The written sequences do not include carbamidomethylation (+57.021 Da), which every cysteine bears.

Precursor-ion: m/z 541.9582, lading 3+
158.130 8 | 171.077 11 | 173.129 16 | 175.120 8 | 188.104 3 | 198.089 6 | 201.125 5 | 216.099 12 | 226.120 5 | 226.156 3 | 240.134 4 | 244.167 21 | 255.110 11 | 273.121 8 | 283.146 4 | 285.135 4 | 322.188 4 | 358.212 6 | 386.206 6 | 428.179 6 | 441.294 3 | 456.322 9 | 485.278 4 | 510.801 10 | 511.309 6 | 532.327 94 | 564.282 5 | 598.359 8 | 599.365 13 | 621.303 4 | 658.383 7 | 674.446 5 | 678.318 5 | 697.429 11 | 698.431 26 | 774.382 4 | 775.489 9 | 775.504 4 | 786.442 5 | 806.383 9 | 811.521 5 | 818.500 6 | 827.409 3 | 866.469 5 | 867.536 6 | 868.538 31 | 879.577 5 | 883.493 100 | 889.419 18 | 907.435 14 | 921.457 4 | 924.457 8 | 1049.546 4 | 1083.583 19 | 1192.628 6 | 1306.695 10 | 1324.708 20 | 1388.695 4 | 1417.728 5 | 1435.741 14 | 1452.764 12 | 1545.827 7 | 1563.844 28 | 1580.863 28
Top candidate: unknown
Measured neutral mass: 1622.853 Da

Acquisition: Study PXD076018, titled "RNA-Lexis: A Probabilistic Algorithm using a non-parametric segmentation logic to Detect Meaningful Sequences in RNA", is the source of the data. Taxonomy: Homo sapiens. Proteolysis was carried out with trypsin. Acquired on Orbitrap Exploris 480. Note that fragments of known charge are reported as if singly charged.